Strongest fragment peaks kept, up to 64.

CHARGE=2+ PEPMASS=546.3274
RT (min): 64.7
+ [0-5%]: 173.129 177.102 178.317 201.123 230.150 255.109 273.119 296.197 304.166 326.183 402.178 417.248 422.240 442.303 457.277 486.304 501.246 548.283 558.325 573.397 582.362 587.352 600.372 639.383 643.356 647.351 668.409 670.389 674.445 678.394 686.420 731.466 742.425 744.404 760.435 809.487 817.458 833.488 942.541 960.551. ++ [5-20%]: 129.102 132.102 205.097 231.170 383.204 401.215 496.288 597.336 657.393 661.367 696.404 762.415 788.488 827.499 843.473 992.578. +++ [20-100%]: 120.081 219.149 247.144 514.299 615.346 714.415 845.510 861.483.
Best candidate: VFGGGTKLTVL (firm, 99%)
Modified residues: none | Precursor error: +1.5 ppm | Bonds covered: 10 of 10 | Residues whose order the peaks leave open: none
Matched peaks: {"120.081": "imm(F)", "132.102": "y1", "173.129": "internal-TV-28", "177.102": "internal-FG-28", "201.123": "internal-TV", "205.097": "internal-FG", "219.149": "a2", "230.150": "internal-TK", "231.170": "y2", "247.144": "b2", "273.119": "internal-GGGT", "304.166": "b3", "422.240": "b9-18(2+)", "442.303": "internal-KLTV", "501.246": "b6-18", "573.397": "y5", "647.351": "b7", "674.445": "y6", "731.466": "y7", "742.425": "b8-18", "760.435": "b8", "788.488": "y8", "827.499": "y9-18", "833.488": "a9", "843.473": "b9-18", "845.510": "y9", "861.483": "b9", "942.541": "b10-18", "960.551": "b10", "992.578": "y10"}

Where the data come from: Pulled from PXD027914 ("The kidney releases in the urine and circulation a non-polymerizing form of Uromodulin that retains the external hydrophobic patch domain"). Species sampled: Homo sapiens. The proteins underwent chymotrypsin digestion. Frag. method: HCD.